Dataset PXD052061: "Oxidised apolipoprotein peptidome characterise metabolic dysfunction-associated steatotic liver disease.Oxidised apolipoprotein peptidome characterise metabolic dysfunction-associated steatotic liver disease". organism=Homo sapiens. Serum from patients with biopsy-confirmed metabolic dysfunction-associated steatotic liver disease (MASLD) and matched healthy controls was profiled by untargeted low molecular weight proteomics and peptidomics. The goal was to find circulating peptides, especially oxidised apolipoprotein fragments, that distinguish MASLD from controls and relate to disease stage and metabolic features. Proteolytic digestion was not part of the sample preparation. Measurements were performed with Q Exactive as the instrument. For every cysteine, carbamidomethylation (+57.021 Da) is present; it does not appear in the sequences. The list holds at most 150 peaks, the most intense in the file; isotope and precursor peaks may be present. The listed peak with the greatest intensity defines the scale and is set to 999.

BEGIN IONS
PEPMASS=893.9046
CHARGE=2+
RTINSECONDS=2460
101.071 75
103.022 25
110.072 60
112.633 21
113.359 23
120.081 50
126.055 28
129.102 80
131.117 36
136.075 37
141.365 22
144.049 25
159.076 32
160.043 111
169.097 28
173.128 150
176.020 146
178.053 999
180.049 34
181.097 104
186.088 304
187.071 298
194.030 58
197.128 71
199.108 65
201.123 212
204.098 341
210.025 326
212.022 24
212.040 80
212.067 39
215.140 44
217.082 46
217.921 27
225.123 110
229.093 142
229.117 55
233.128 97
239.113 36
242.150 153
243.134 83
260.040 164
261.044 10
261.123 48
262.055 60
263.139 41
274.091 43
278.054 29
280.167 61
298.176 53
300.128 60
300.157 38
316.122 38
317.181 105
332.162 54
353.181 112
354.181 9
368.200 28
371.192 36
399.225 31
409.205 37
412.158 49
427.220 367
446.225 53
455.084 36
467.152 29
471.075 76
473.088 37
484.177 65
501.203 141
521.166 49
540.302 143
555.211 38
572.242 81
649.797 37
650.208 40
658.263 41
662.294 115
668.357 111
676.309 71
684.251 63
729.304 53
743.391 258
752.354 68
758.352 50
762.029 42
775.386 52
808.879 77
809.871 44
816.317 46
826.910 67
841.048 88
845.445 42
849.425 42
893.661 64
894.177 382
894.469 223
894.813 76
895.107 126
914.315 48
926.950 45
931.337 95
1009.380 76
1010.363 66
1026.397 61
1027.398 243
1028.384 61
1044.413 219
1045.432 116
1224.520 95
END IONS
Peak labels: 204.098 -> y_2; 317.181 -> y_3; 446.225 -> y_4; 743.391 -> y_7; 229.093 -> b_2; 316.122 -> b_3; 501.203 -> b_5; 572.242 -> b_6; 816.317 -> b_8; 931.337 -> b_9; 1044.413 -> b_10; 186.088 -> y_2-H2O; 187.071 -> y_2-NH3; 300.157 -> y_3-NH3; 212.067 -> b_2-NH3; 412.158 -> b_4-H2O; 484.177 -> b_5-NH3; 555.211 -> b_6-NH3; 684.251 -> b_7-NH3; 914.315 -> b_9-NH3; 1026.397 -> b_10-H2O; 1027.398 -> b_10-NH3; 1224.520 -> b_12-H2O; 280.167 -> internal-PTV-H2O; 298.176 -> internal-PTV; 353.181 -> internal-ELQ-H2O; 371.192 -> internal-ELQ; 427.220 -> internal-DLPT; 540.302 -> internal-PTVEL; 668.357 -> internal-PTVELQ; 101.071 -> immonium Q; 354.181 -> internal-ELQ-H2O isotope
Call: NNSNAAEDDLPTVELQG, probability 0.99
PTMs: none
Formula: C72H115N21O32
Precursor error: -3.9 ppm
Explained intensity: 37%
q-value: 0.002
From protein: Coagulation factor XIII A chain (F13A1, P00488)
Protein positions: 18-34
Measured neutral mass: 1785.795 Da